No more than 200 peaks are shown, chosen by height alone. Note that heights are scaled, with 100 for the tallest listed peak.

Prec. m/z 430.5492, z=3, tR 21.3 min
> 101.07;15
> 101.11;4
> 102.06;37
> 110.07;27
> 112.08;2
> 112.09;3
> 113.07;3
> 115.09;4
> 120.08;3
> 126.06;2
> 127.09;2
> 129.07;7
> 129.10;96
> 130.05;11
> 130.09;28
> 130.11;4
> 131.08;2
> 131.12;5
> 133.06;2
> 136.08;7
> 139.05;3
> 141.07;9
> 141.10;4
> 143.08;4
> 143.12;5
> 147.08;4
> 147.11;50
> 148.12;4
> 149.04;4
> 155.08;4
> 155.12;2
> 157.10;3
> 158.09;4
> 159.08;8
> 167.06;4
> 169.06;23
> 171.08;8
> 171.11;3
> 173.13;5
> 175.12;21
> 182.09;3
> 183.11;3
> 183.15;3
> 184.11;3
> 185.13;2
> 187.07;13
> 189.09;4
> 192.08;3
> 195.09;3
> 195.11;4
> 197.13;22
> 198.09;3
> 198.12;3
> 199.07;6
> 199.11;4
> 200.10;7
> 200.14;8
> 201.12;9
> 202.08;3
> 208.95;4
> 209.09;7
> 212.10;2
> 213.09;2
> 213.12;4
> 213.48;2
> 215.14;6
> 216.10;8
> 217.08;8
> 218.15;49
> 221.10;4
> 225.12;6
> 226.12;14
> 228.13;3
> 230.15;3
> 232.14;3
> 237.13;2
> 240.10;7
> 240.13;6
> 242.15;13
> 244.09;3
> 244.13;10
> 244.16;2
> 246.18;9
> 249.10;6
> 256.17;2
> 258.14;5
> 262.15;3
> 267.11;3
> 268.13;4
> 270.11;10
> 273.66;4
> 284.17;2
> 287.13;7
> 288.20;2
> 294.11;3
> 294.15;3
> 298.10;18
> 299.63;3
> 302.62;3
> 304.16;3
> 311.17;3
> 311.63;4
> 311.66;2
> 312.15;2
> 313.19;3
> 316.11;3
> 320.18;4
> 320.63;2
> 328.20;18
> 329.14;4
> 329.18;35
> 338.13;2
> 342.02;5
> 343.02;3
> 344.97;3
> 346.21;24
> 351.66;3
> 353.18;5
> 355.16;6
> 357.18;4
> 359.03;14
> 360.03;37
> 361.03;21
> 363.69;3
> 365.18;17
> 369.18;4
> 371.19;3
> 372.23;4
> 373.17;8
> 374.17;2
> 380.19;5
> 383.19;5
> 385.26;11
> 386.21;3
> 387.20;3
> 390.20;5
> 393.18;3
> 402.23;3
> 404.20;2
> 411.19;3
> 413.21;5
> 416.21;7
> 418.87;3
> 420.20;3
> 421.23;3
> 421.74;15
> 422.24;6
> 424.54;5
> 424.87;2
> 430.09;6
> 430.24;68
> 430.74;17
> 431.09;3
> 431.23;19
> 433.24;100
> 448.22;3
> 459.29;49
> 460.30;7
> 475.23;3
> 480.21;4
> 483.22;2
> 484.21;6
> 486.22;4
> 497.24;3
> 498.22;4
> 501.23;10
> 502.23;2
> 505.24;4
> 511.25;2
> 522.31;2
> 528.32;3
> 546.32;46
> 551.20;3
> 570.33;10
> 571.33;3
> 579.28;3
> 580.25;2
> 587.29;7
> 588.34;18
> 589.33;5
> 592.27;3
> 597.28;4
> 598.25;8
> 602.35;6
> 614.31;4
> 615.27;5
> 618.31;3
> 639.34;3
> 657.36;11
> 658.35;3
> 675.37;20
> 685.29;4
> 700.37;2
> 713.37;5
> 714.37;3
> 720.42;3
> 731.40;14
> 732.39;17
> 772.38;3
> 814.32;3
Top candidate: DKEQNSELQAK
ID confidence: 99%
Mods: none
Chemical formula: C52H88N16O22
Calculated monoisotopic mass: 1288.6259 Da
Bonds covered: 9 of 10
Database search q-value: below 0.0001
Source protein: Periplakin (Ppl, Q9R269)
Organism: Mus musculus
Assigned peaks: 101.07 (Imm-Q); 101.11 (Imm-K); 102.06 (Imm-E); 129.10 (y1-H2O); 130.09 (y1-NH3); 130.11 (y1-H2O isotope); 147.11 (y1); 148.12 (y1 isotope); 200.14 (y2-H2O); 201.12 (y2-NH3); 218.15 (y2); 226.12 (b2-H2O); 230.15 (y4^2+); 244.13 (b2); 299.63 (b5-NH3^2+); 313.19 (internal LQA); 328.20 (y3-H2O); 329.18 (y3-NH3); 346.21 (y3); 351.66 (b6^2+); 353.18 (internal ELQ-H2O); 355.16 (b3-H2O); 371.19 (internal ELQ); 373.17 (b3); 374.17 (b3 isotope); 424.54 (precursor-H2O^3+); 424.87 (precursor-NH3^3+); 459.29 (y4); 460.30 (y4 isotope); 483.22 (b4-H2O); 484.21 (b4-NH3); 501.23 (b4); 502.23 (b4 isotope); 570.33 (y5-H2O); 571.33 (y5-H2O isotope); 588.34 (y5); 598.25 (b5-NH3); 615.27 (b5); 657.36 (y6-H2O); 675.37 (y6); 772.38 (y7-NH3); 814.32 (b7-NH3)
Probably co-isolated: EGELSQAK [z=2] - 187.07 (b2); 316.11 (b3); 433.24 (y4); 546.32 (y5); 732.39 (y7)

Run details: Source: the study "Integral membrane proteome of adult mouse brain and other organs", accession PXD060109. Sampled organism(s): Mus musculus. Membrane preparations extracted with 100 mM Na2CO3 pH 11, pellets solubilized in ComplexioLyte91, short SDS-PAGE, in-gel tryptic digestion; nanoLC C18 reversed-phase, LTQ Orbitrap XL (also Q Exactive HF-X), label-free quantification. Experimental condition: genotype: wild type; material: lung; extract: integral membrane fraction (carbonate-extracted); time: adult. Protease: trypsin.